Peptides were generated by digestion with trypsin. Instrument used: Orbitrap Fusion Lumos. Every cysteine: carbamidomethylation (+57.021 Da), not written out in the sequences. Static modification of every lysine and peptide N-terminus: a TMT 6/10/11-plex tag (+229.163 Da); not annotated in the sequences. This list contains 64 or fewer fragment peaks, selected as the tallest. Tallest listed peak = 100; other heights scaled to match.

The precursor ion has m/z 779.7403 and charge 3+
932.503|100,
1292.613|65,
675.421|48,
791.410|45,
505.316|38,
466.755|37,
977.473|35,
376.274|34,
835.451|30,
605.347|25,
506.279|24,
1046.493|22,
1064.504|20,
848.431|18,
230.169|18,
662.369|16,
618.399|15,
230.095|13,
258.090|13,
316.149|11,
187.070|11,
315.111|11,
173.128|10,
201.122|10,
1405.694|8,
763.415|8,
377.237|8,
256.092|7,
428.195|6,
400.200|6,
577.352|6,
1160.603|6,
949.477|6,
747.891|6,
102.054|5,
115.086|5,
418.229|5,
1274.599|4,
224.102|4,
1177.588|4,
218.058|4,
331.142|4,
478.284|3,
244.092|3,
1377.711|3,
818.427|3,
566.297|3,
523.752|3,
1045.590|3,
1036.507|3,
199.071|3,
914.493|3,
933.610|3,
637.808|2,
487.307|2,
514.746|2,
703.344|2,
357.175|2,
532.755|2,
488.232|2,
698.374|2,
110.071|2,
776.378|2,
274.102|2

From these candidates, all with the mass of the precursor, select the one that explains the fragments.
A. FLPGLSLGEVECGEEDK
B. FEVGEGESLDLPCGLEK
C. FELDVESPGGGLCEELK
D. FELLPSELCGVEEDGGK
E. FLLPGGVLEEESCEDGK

B fits best.

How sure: 99%
Fragment annotation:
mz,ion
376.274,y1 +K
505.316,y2 +E
618.399,y3 +L
675.421,y4 +G
835.451,y5 +C
418.229,y5^2
932.503,y6 +P
466.755,y6^2
1045.590,y7 +L
1160.603,y8 +D
377.237,b1 +F
506.279,b2 +E
605.347,b3 +V
662.369,b4 +G
791.410,b5 +E
848.431,b6 +G
977.473,b7 +E
1064.504,b8 +S
1177.588,b9 +L
1292.613,b10 +D
1405.694,b11 +L
487.307,y2-18
818.427,y5-17
914.493,y6-18
1046.493,b8-18
1274.599,b10-18
478.284,a2
577.352,a3
763.415,a5
949.477,a7
1036.507,a8
1377.711,a11
173.128,int SL-28
187.070,int GE
201.122,int SL
218.058,int CG
230.095,int PC-28
244.092,int GEG
256.092,int GES-18
258.090,int PC
274.102,int GES
315.111,int PCG
316.149,int SLD
331.142,int CGL
428.195,int LPCG
102.054,E immonium
230.169,whole tag